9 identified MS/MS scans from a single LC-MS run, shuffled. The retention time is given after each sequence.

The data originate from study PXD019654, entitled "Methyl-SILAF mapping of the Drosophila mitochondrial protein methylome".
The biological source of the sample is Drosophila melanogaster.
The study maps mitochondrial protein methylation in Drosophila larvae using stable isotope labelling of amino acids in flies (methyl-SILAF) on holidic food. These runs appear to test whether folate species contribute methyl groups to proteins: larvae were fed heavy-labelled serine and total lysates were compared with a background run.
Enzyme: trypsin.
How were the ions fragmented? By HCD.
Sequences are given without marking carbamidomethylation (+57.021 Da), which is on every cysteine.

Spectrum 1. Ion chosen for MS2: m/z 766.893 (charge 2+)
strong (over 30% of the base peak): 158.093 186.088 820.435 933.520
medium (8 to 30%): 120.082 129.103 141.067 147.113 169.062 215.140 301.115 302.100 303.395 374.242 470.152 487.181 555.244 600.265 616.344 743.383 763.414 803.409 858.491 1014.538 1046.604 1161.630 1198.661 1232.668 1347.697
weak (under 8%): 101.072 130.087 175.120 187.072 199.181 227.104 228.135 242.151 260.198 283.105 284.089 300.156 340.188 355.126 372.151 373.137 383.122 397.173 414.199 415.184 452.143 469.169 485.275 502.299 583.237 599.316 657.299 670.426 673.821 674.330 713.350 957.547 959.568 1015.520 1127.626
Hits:
1. NADADLLGFNQNLK (very strong, 99%)
Fragment matches: [(147.113, "y1"), (260.198, "y2"), (374.242, "y3"), (502.299, "y4"), (616.344, "y5"), (763.414, "y6"), (820.435, "y7"), (933.520, "y8"), (1046.604, "y9"), (1161.630, "y10"), (1232.668, "y11"), (1347.697, "y12"), (186.088, "b2"), (301.115, "b3"), (372.151, "b4"), (487.181, "b5"), (600.265, "b6"), (713.350, "b7"), (129.103, "y1-H2O"), (130.087, "y1-NH3"), (485.275, "y4-NH3"), (599.316, "y5-NH3"), (803.409, "y7-NH3"), (169.062, "b2-NH3"), (283.105, "b3-H2O"), (284.089, "b3-NH3"), (355.126, "b4-NH3"), (469.169, "b5-H2O"), (470.152, "b5-NH3"), (583.237, "b6-NH3"), (158.093, "a2"), (187.072, "internal AD"), (228.135, "internal NL"), (300.156, "internal ADL"), (302.100, "internal DAD"), (373.137, "internal ADAD"), (415.184, "internal DADL"), (101.072, "immonium Q"), (120.082, "immonium F")]
Elution time: 108.5 minutes

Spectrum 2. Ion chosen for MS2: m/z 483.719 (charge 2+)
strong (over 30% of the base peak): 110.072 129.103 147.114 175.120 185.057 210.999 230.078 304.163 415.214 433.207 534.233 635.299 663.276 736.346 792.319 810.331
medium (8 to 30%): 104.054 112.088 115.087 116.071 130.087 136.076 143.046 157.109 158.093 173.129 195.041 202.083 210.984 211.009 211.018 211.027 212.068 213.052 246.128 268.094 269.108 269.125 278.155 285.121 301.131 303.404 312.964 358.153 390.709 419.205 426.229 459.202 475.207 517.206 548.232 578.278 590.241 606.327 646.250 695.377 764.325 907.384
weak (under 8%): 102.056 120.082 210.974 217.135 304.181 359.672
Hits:
1. RFDDEER (very strong, 99%)
Fragment matches: [(175.120, "y1"), (304.163, "y2"), (433.207, "y3"), (548.232, "y4"), (810.331, "y6"), (304.181, "b2"), (419.205, "b3"), (534.233, "b4"), (663.276, "b5"), (792.319, "b6"), (157.109, "y1-H2O"), (158.093, "y1-NH3"), (517.206, "b4-NH3"), (646.250, "b5-NH3"), (764.325, "a6"), (475.207, "p-NH3^2+"), (102.056, "immonium E"), (112.088, "immonium R-NH3"), (120.082, "immonium F")]
Elution time: 41.3 minutes

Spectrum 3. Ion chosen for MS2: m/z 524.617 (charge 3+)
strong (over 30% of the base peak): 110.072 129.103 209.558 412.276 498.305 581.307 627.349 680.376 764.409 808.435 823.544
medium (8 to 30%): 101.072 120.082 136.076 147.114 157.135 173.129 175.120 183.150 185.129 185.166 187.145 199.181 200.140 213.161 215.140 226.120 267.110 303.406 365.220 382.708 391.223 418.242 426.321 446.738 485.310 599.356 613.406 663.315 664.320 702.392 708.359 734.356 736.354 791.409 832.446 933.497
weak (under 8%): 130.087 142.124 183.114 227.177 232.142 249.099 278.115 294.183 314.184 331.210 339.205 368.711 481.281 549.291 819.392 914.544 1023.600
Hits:
1. RLLDEHQVYSVGR (very strong, 99%)
Fragment matches: [(175.120, "y1"), (232.142, "y2"), (331.210, "y3"), (418.242, "y4"), (581.307, "y5"), (680.376, "y6"), (808.435, "y7"), (498.305, "b4"), (627.349, "b5"), (764.409, "b6"), (382.708, "b6^2+"), (446.738, "b7^2+"), (314.184, "y3-NH3"), (791.409, "y7-NH3"), (481.281, "b4-NH3"), (599.356, "a5"), (199.181, "internal LL-CO"), (227.177, "internal LL"), (249.099, "internal EH-H2O"), (267.110, "internal EH"), (101.072, "immonium Q"), (110.072, "immonium H"), (136.076, "immonium Y")]
Elution time: 75.2 minutes

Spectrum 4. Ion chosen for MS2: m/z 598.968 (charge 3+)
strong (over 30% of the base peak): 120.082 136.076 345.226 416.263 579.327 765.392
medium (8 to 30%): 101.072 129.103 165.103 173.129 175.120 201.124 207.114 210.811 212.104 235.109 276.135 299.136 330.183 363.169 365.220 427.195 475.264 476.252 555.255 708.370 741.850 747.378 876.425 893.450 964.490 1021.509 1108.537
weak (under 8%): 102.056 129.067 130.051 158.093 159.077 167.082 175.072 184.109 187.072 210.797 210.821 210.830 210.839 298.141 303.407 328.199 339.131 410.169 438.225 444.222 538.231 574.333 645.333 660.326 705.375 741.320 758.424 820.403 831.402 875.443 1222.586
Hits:
1. ISFQPNSGAQGEYAGLR (very strong, 99%)
Fragment matches: [(175.120, "y1"), (345.226, "y3"), (416.263, "y4"), (579.327, "y5"), (708.370, "y6"), (765.392, "y7"), (893.450, "y8"), (964.490, "y9"), (1021.509, "y10"), (1108.537, "y11"), (1222.586, "y12"), (660.326, "y13^2+"), (201.124, "b2"), (476.252, "b4"), (831.402, "b8"), (158.093, "y1-NH3"), (328.199, "y3-NH3"), (747.378, "y7-H2O"), (875.443, "y8-H2O"), (876.425, "y8-NH3"), (438.225, "y8-H2O^2+"), (330.183, "b3-H2O"), (173.129, "a2"), (129.067, "internal GA"), (159.077, "internal GE-CO"), (184.109, "internal PN-CO"), (187.072, "internal GE"), (207.114, "internal SF-CO"), (212.104, "internal PN"), (235.109, "internal SF"), (276.135, "internal FQ"), (299.136, "internal PNS"), (363.169, "internal SFQ"), (427.195, "internal QPNS"), (555.255, "internal PNSGAQ"), (101.072, "immonium Q"), (102.056, "immonium E"), (120.082, "immonium F"), (136.076, "immonium Y")]
Elution time: 93.7 minutes

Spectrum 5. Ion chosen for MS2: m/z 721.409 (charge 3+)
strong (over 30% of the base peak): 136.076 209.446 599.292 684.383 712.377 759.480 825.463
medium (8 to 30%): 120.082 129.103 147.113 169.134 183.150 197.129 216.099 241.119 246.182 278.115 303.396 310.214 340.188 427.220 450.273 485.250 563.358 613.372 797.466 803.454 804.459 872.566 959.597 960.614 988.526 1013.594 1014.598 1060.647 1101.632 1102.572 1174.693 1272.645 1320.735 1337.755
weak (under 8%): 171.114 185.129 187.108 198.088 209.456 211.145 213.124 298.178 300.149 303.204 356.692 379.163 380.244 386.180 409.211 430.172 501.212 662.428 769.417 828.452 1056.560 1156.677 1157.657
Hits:
1. RDNVNIIYNTSLPVIFGVK (very strong, 99%)
Fragment matches: [(147.113, "y1"), (246.182, "y2"), (303.204, "y3"), (450.273, "y4"), (563.358, "y5"), (662.428, "y6"), (759.480, "y7"), (380.244, "y7^2+"), (872.566, "y8"), (959.597, "y9"), (1060.647, "y10"), (1174.693, "y11"), (1337.755, "y12"), (386.180, "b3"), (485.250, "b4"), (599.292, "b5"), (300.149, "b5^2+"), (712.377, "b6"), (356.692, "b6^2+"), (825.463, "b7"), (988.526, "b8"), (1102.572, "b9"), (129.103, "y1-H2O"), (1156.677, "y11-H2O"), (1157.657, "y11-NH3"), (1320.735, "y12-NH3"), (1272.645, "b11-H2O"), (684.383, "a6"), (797.466, "a7"), (169.134, "internal PV-CO"), (183.150, "internal LP-CO"), (197.129, "internal PV"), (198.088, "internal NT-H2O"), (211.145, "internal LP"), (216.099, "internal NT"), (278.115, "internal YN"), (298.178, "internal SLP"), (310.214, "internal LPV"), (379.163, "internal YNT"), (613.372, "internal PVIFGV"), (120.082, "immonium F"), (136.076, "immonium Y")]
Elution time: 136.0 minutes

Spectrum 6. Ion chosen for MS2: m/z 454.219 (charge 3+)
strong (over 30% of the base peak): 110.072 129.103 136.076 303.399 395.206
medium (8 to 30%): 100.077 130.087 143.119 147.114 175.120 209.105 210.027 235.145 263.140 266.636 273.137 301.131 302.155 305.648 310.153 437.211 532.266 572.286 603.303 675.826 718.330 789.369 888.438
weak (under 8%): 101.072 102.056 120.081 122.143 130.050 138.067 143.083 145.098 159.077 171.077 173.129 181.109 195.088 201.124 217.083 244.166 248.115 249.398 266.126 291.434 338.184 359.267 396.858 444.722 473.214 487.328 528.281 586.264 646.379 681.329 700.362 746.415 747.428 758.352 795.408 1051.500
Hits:
1. ATHYVADAHGYR (very strong, 99%)
Fragment matches: [(175.120, "y1"), (338.184, "y2"), (395.206, "y3"), (532.266, "y4"), (266.636, "y4^2+"), (603.303, "y5"), (302.155, "y5^2+"), (718.330, "y6"), (789.369, "y7"), (888.438, "y8"), (444.722, "y8^2+"), (1051.500, "y9"), (396.858, "y10^3+"), (310.153, "b3"), (473.214, "b4"), (572.286, "b5"), (758.352, "b7"), (145.098, "a2"), (181.109, "internal AH-CO"), (195.088, "internal HG"), (209.105, "internal AH"), (235.145, "internal YV-CO"), (263.140, "internal YV"), (266.126, "internal AHG"), (273.137, "internal HY-CO"), (301.131, "internal HY"), (110.072, "immonium H"), (136.076, "immonium Y")]
Elution time: 49.7 minutes

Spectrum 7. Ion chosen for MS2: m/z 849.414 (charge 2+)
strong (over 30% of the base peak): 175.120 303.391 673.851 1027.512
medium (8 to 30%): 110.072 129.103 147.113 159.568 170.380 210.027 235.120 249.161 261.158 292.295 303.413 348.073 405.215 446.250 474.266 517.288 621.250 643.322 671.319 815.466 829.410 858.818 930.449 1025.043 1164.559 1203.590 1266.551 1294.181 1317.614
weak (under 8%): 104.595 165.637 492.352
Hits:
1. YIQEHPTPEELADR (very strong, 99%)
Fragment matches: [(175.120, "y1"), (474.266, "y4"), (829.410, "y7"), (930.449, "y8"), (1027.512, "y9"), (1164.559, "y10"), (405.215, "b3"), (671.319, "b5"), (249.161, "a2"), (643.322, "a5"), (110.072, "immonium H")]
Elution time: 74.1 minutes

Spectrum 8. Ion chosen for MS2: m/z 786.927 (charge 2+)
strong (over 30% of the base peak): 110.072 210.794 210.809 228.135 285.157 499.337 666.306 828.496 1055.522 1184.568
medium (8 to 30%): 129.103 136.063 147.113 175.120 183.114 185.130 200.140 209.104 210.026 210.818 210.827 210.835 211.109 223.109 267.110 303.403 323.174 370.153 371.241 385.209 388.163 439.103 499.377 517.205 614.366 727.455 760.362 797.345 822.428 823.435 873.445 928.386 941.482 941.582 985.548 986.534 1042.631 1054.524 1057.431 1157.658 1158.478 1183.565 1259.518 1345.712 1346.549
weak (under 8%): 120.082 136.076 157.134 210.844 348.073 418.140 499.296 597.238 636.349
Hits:
1. INGMDTLTIDPVRK (very strong, 99%)
Fragment matches: [(147.113, "y1"), (499.337, "y4"), (614.366, "y5"), (727.455, "y6"), (828.496, "y7"), (941.582, "y8"), (1042.631, "y9"), (1157.658, "y10"), (1345.712, "y12"), (228.135, "b2"), (285.157, "b3"), (129.103, "y1-H2O"), (211.109, "b2-NH3"), (941.482, "b9-H2O"), (200.140, "a2"), (418.140, "internal NGMD")]
Looks chimeric with: SYHETMWYIQGR [z=2] - y1 175.120, b3 388.163, b4 517.205, y5 636.349, y6 822.428, y8 1054.524, y9 1183.565
Elution time: 94.3 minutes

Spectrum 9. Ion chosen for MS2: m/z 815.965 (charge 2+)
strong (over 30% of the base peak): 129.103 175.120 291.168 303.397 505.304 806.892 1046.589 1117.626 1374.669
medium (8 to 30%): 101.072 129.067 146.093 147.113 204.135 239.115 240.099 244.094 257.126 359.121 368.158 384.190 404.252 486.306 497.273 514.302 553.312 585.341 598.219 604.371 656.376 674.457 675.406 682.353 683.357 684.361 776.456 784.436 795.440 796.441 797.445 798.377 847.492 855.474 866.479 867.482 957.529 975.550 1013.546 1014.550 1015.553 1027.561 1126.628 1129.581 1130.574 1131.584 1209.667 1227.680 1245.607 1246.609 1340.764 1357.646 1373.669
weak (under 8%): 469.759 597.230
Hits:
1. KGTNIAAQATAVTISGK (very strong, 99%)
Fragment matches: [(147.113, "y1"), (204.135, "y2"), (291.168, "y3"), (404.252, "y4"), (505.304, "y5"), (604.371, "y6"), (675.406, "y7"), (776.456, "y8"), (847.492, "y9"), (975.550, "y10"), (1046.589, "y11"), (1117.626, "y12"), (514.302, "b5"), (585.341, "b6"), (656.376, "b7"), (784.436, "b8"), (855.474, "b9"), (1027.561, "b11"), (1126.628, "b12"), (1227.680, "b13"), (1340.764, "b14"), (129.103, "y1-H2O"), (384.190, "b4-NH3"), (497.273, "b5-NH3"), (469.759, "b10-H2O^2+"), (1209.667, "b13-H2O"), (486.306, "a5"), (101.072, "immonium Q")]
Looks chimeric with: QQQDDFAIESYKR [z=2] - y1 175.120, b2 257.126, y4 553.312, y5 682.353, y6 795.440, y7 866.479, y8 1013.546
Elution time: 78.0 minutes